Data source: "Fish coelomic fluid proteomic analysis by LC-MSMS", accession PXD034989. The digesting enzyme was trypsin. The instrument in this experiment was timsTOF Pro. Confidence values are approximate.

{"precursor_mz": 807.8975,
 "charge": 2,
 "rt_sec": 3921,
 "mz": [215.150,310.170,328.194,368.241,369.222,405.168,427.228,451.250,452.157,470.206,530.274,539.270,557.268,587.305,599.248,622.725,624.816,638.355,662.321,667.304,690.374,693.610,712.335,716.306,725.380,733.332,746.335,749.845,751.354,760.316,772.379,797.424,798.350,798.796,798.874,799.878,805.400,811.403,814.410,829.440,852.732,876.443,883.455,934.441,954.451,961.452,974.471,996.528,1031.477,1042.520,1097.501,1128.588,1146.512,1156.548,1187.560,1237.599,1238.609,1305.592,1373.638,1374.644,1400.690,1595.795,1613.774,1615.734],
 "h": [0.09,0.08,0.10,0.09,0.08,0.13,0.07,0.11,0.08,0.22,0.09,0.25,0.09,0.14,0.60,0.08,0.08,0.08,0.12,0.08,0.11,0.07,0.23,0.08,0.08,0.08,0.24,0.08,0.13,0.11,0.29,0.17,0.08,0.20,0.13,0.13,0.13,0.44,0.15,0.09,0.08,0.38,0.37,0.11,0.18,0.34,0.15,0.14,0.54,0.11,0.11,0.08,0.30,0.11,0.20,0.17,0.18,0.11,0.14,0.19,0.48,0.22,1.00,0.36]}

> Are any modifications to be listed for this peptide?
Reportable modification: yes; carbamidomethylation on C14.

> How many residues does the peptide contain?
Its length is 15 residues.

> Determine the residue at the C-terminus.
Lysine [K].

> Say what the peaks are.
y3 at 470.206, y4 at 599.248, y5 at 712.335, y14(2+) at 751.354, y6 at 811.403, y7 at 974.471, y8 at 1031.477, y9 at 1146.512, y12 at 1373.638, y12 M+1 at 1374.644

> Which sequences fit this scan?
IGAGGLDGYVIEYC(+57.02)K
How sure: almost certain, 99%